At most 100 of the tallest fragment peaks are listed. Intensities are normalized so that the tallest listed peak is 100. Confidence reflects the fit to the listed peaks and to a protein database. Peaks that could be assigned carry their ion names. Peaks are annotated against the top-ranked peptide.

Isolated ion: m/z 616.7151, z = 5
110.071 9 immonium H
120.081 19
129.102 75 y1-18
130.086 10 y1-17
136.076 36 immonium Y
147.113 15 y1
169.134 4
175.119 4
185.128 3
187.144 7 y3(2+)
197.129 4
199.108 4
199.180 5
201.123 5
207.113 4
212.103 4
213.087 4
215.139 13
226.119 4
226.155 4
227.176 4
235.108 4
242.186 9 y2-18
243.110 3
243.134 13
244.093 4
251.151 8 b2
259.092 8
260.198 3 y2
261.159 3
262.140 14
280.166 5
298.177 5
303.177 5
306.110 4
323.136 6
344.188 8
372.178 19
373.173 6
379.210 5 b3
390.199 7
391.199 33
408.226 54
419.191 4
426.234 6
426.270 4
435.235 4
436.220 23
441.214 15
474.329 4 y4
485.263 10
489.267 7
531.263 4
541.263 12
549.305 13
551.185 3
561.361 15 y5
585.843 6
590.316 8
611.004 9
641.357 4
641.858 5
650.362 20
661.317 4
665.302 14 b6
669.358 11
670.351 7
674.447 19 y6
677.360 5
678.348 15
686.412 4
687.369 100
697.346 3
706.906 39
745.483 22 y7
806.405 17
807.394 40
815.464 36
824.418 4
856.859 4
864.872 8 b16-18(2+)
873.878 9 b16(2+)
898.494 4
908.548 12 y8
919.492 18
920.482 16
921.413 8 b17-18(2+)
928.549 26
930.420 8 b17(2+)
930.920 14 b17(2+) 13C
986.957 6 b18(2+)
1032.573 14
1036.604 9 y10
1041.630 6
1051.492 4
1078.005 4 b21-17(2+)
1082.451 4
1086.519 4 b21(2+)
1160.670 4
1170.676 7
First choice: IHQNN(+0.98)GLDTENNHNGSLLAGAYAISTLIK
Confidence in the match: favoured
Alternative assignments: IHQN(+0.98)NGLDTENNHNGSLLAGAYAISTLIK (outside chance)
The peaks do not settle the modification site.
Measured neutral mass: 3078.539 Da

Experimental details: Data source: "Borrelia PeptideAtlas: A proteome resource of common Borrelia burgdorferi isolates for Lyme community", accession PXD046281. The sample analysed here came from Borreliella burgdorferi.